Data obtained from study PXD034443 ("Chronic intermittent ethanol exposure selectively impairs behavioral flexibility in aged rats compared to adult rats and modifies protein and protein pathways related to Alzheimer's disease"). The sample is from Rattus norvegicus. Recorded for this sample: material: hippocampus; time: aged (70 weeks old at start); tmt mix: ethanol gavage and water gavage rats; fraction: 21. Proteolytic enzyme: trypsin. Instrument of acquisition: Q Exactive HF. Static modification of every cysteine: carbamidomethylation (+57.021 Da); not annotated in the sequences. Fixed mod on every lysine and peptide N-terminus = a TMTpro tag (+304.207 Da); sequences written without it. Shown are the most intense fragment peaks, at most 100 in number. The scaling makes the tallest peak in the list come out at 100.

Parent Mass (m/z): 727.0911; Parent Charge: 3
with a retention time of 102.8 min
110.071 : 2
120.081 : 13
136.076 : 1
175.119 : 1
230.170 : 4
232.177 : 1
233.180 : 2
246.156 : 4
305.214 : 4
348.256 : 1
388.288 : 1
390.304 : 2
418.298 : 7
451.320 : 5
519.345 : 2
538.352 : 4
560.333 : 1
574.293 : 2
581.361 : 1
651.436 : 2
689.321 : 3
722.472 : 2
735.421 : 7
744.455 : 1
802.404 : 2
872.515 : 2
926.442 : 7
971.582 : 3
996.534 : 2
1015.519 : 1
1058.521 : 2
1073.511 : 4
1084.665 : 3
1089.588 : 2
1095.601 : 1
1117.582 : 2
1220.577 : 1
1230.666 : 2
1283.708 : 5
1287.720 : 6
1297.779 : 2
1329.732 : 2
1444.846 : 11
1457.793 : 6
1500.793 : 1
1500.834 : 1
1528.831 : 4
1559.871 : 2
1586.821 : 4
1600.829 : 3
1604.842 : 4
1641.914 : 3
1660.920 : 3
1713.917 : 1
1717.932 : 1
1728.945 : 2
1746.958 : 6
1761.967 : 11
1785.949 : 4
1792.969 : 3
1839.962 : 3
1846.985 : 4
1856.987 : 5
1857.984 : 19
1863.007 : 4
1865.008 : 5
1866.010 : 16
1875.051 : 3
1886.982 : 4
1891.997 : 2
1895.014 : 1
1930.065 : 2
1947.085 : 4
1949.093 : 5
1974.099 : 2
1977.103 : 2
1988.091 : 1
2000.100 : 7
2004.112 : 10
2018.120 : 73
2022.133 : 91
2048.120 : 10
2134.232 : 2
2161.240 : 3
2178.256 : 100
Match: not identified